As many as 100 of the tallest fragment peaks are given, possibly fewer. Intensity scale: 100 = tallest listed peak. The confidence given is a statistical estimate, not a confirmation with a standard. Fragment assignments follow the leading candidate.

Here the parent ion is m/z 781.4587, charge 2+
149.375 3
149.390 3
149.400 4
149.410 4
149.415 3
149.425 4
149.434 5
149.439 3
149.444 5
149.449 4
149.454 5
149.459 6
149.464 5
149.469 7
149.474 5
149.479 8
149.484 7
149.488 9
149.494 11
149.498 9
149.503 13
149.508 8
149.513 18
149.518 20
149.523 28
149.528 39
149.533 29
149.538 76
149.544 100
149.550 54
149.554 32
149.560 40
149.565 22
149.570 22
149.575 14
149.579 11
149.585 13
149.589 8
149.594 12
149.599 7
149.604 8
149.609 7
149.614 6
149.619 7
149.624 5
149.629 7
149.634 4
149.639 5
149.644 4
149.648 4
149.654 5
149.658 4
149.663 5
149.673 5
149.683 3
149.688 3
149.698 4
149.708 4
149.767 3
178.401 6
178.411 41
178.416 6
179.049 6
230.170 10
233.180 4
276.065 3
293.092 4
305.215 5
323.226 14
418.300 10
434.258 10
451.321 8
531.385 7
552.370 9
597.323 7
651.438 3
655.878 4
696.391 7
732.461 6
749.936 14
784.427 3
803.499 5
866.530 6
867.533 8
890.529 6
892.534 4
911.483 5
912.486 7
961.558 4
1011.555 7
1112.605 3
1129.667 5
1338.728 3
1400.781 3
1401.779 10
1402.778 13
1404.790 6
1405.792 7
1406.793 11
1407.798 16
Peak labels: 451.321 is y1 +K(tmtpro), 552.370 is y2 +T, 651.438 is y3 +V, 866.530 is y5 +SQ, 434.258 is b1 +(tmtpro)-E, 597.323 is b2 +Y, 696.391 is b3 +V, 911.483 is b5 +SQ, 305.215 is whole tag
Suggested sequence: (tmtpro)-EYVSQVTK(tmtpro)
Estimated confidence: 0.90
Mods: a TMTpro tag on the N-terminus and a TMTpro tag on K8
Molecular formula: C58[13C]14H118N12[15N]4O21
Calculated mass: 1560.9009 Da
Share of listed intensity explained: 6%
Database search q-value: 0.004
Protein: Ubiquitin carboxyl-terminal hydrolase 38 (USP38, Q8NB14)
Order taken from the database: S4-Q5

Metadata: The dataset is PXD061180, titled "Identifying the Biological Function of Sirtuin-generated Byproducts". Organism of origin: Homo sapiens. Sample details: strain: HCT116; material: cell lysate; extract: soluble fraction after 48-58 °C heat gradient; multiplexed treatments: water control, O-acetyl-ADP-ribose, ADP-ribose, nicotinamide, NAD, AMP (1 mM each). The proteins had been digested by trypsin. Measured on Orbitrap Fusion Lumos (HCD).